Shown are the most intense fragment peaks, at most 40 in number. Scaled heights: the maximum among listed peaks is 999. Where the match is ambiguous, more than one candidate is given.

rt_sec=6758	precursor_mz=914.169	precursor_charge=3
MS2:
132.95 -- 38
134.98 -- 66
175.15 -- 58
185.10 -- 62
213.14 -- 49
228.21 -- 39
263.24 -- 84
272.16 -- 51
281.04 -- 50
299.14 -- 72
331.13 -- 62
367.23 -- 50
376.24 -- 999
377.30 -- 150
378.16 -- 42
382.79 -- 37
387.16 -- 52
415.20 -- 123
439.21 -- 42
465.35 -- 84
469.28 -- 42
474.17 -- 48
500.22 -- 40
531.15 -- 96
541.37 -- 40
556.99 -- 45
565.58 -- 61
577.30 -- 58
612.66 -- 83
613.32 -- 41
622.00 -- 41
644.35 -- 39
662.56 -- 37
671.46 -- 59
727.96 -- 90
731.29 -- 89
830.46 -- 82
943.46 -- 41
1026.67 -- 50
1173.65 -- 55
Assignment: ISGSLHM[Oxidation]TVQTAVLIETLVSLGAEVR
Certainty: probable, 90%
Modified residues: oxidation on M7
Calculated mass: 2739.4841 Da
Matched intensity: 24%
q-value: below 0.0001
Organism: Mycolicibacterium smegmatis
Neutral mass: 2739.485 Da
Order taken from the database: I1-A12, E16-T17, A23-V25
Peaks accounted for: {"y1": 175.15, "y4": 474.17, "y5": 531.15, "b6-H2O": 577.30, "b12^2": 622.00, "y6": 644.35, "b13^2": 671.46, "b14^2": 727.96, "y7": 731.29, "y8": 830.46, "y9": 943.46, "y10-H2O": 1026.67, "y11": 1173.65}

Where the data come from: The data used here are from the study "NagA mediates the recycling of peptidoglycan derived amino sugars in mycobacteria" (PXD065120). The sample analysed here came from Mycolicibacterium smegmatis. Recorded for this sample: material: whole cells; medium: Middlebrook 7H9; time: mid-exponential phase (OD600 0.8); genotype: wild type. Cleavage enzyme: trypsin. Measurements were performed with Orbitrap Fusion as the instrument. Fragment masses are of low resolution, good to about 0.5 m/z.